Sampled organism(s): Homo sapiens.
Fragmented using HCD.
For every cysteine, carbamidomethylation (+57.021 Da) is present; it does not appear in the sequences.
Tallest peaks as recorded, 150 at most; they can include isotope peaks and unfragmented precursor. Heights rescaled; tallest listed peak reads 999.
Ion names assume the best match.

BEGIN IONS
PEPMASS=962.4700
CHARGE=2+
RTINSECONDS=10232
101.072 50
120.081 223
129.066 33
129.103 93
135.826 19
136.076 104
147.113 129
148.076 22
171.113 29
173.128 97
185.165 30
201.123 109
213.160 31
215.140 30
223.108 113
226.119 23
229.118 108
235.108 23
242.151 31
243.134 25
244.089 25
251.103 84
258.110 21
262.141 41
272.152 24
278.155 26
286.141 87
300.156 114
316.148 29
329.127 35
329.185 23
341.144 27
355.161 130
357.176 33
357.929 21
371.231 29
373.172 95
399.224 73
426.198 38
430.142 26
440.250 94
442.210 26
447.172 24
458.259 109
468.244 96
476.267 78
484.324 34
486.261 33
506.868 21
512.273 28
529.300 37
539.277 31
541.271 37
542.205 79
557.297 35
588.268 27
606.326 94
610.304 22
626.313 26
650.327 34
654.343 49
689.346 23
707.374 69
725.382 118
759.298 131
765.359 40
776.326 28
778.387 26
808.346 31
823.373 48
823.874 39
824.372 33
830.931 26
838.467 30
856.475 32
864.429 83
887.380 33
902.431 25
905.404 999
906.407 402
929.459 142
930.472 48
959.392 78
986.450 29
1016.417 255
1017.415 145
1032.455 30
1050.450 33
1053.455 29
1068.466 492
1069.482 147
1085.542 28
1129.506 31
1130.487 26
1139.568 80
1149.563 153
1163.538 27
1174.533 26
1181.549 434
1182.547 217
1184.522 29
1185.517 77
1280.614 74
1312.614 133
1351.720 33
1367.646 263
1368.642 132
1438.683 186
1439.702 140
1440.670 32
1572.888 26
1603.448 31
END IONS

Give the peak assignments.
147.113 [y1 +K], 262.141 [y2 +D], 476.267 [y4 +TL], 808.346 [y7 +GCD], 905.404 [y8 +P], 1068.466 [y9 +Y], 1181.549 [y10 +L], 1280.614 [y11 +V], 1367.646 [y12 +S], 1438.683 [y13 +A], 201.123 [b2 +SL], 316.148 [b3 +D], 373.172 [b4 +G], 486.261 [b5 +L], 557.297 [b6 +A], 856.475 [b9 +SVL], 129.103 [y1-H2O], 458.259 [y4-H2O], 887.380 [y8-H2O], 1050.450 [y9-H2O], 1163.538 [y10-H2O], 355.161 [b4-H2O], 468.244 [b5-H2O], 539.277 [b6-H2O], 626.313 [b7-H2O], 725.382 [b8-H2O], 838.467 [b9-H2O], 173.128 [a2], 529.300 [a6], 171.113 [internal GL], 185.165 [internal VL-CO], 213.160 [internal VL], 215.140 [internal TL], 229.118 [internal LD], 242.151 [internal GLA], 286.141 [internal LDG], 357.176 [internal DGLA], 371.231 [internal LASV], 399.224 [internal LDGL], 430.142 [internal PGCD], 136.076 [imm. Y], 906.407 [y8 M+1], 1182.547 [y10 M+1], 1368.642 [y12 M+1]

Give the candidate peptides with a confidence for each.
1. SLDGLASVLYPGCDTLDK: 99%

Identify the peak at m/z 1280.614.
The ion observed at m/z 1280.614 is y11. It represents the last 11 residues (VLYPGCDTLDK), charge 1+.

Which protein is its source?
Fatty acid CoA ligase Acsl3 (ACSL3, O95573), residues 73 to 90.

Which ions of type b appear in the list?
b2, b3, b4, b5, b6 and b9.

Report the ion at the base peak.
It is y8 at m/z 905.404: the last 8 residues (PGCDTLDK), charge 1+.